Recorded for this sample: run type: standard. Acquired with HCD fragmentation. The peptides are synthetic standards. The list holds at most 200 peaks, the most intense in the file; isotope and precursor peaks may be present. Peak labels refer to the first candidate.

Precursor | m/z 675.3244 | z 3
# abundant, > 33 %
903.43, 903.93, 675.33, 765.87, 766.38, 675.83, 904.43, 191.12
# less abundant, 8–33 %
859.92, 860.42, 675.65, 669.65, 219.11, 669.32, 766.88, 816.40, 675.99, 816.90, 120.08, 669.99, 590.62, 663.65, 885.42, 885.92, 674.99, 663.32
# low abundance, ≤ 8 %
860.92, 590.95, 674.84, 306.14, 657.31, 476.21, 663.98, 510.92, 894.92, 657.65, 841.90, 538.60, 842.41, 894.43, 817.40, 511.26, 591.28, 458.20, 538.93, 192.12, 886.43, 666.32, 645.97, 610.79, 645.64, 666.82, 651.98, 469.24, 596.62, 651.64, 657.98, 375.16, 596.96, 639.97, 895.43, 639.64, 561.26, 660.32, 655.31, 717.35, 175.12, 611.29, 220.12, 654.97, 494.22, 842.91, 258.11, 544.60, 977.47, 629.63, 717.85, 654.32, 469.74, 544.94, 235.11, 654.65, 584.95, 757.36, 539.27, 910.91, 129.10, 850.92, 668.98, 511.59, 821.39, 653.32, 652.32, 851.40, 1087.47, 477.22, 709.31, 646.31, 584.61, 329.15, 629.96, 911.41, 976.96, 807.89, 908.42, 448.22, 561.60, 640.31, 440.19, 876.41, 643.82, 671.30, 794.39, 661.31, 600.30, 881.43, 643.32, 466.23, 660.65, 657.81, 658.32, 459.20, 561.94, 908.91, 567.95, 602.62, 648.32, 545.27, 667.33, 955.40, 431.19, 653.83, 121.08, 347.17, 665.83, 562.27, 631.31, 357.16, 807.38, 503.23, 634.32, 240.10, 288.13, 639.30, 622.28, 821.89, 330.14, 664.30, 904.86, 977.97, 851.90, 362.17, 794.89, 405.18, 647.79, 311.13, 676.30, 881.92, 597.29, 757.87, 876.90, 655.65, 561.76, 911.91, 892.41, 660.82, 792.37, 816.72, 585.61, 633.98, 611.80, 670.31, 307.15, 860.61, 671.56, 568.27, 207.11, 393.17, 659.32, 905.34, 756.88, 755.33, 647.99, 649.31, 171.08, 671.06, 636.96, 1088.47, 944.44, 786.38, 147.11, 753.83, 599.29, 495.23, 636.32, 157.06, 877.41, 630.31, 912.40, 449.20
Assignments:
175.12 → y1
561.26 → y9^2+
610.79 → y10^2+
660.32 → y11^2+
717.35 → y12^2+
765.87 → y13^2+
816.40 → y14^2+
859.92 → y15^2+
903.43 → y16^2+
602.62 → y16^3+
976.96 → y17^2+
651.64 → y17^3+
219.11 → b2
306.14 → b3
393.17 → b4
494.22 → b5
756.88 → y13-H2O^2+
757.36 → y13-NH3^2+
807.89 → y14-NH3^2+
851.40 → y15-NH3^2+
894.43 → y16-H2O^2+
894.92 → y16-NH3^2+
288.13 → b3-H2O
375.16 → b4-H2O
476.21 → b5-H2O
786.38 → b8-H2O
191.12 → a2
466.23 → a5
669.32 → precursor-H2O^3+
675.33 → precursor^3+
207.11 → internal-FS-CO
235.11 → internal-FS
120.08 → imm F
121.08 → imm F 13C
192.12 → a2 13C
220.12 → b2 13C
307.15 → b3 13C
477.22 → b5-H2O 13C
495.23 → b5 13C
561.76 → y9^2+ 13C
611.29 → y10^2+ 13C
611.80 → y10^2+ 13C2
651.98 → y17^3+ 13C
652.32 → y17^3+ 13C2
660.82 → y11^2+ 13C
669.65 → precursor-H2O^3+ 13C
669.99 → precursor-H2O^3+ 13C2
717.85 → y12^2+ 13C
757.87 → y13-NH3^2+ 13C
766.38 → y13^2+ 13C
766.88 → y13^2+ 13C2
816.90 → y14^2+ 13C
817.40 → y14^2+ 13C2
851.90 → y15-NH3^2+ 13C
860.42 → y15^2+ 13C
860.92 → y15^2+ 13C2
895.43 → y16-NH3^2+ 13C
903.93 → y16^2+ 13C
904.43 → y16^2+ 13C2
977.47 → y17^2+ 13C
977.97 → y17^2+ 13C2
Assignment: AFSSTPNVVSQQAC[+57.0215]TRDR
ID confidence: 99%
Close rivals: none
Modified residues: carbamidomethylation on C14 | Explained intensity: 70% | Cleavages seen: 10 of 17 | Residues the ladder does not order: S10-D17